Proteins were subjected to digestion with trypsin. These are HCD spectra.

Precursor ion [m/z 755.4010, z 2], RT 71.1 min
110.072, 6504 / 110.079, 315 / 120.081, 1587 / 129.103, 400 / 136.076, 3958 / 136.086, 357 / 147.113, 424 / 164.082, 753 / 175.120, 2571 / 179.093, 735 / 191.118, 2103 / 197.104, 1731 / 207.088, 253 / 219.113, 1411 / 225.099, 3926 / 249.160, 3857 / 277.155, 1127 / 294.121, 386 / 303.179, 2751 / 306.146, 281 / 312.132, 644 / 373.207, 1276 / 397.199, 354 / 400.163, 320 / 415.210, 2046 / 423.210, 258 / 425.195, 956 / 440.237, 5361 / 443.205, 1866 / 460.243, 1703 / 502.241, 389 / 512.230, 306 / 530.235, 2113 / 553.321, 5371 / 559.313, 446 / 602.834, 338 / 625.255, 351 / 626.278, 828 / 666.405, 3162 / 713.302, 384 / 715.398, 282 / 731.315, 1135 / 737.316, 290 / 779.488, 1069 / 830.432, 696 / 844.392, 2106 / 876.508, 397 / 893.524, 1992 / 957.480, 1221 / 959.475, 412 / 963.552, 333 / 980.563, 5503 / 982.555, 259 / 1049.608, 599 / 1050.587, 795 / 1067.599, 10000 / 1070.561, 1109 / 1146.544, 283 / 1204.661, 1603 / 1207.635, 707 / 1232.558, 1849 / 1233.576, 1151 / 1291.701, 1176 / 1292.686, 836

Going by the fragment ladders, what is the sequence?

With m/z 755.4010 and charge 2+, the precursor has a neutral mass of 1508.787 Da.

y ions: C-terminus first, starting mass water plus a proton (19.018):
y1 175.120: +156.102 = R
y2 303.179: +128.059 = Q
y3 440.237: +137.058 = H
y4 553.321: +113.084 = L/I
y5 666.405: +113.084 = L/I
y6 779.488: +113.083 = L/I
y7 893.524: +114.036 = N
y8 980.563: +87.039 = S
y9 1067.599: +87.036 = S
y10 1204.661: +137.062 = H
y11 1291.701: +87.040 = S
Gap from the last y ion to MH+: 218.09 = perhaps A + F (order unknown)

b ladder as read from the N-terminus, with a proton (1.007) as the base:
b2 219.113: +218.106 = perhaps A + F (order unknown)
b3 306.146: +87.033 = S
b4 443.205: +137.059 = H
b5 530.235: +87.030 = S
b7 731.315: +201.080 = perhaps N + S (order unknown)
b8 844.392: +113.077 = L/I
b9 957.480: +113.088 = L/I
b10 1070.561: +113.081 = L/I
b11 1207.635: +137.074 = H
MH+ minus water minus the last b ion: 284.15 = perhaps Q + R (order unknown)

Together the steps give [gap 218.106]SHSSNLLLHQR, with each open stretch written as its mass. L is written for L/I.

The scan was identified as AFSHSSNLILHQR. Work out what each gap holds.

218.106: AF, 218.106 by calculation
Whole peptide: calculated 1508.785 Da, measured 1508.787.

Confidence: near certain
Fragment matches:
ion	m/z
y9	1067.599
immonium H	110.072
y8	980.563
y4	553.321
y3	440.237
internal SH	225.099
y5	666.405
y2	303.179
y1	175.120
b5	530.235
b8	844.392
a2	191.118
a4	415.210
y7	893.524
b4	443.205
internal SH-CO	197.104
y10	1204.661
immonium F	120.081
b2	219.113
b9	957.480
y11	1291.701
b7	731.315
b10	1070.561
y6	779.488
b4-H2O	425.195
b11	1207.635
internal SHS	312.132
y7-NH3	876.508
a5	502.241
internal SHS-H2O	294.121
b7-H2O	713.302
y10++	602.834
y8-NH3	963.552
b5-H2O	512.230
b3	306.146
y3-NH3	423.210
internal SH-H2O	207.088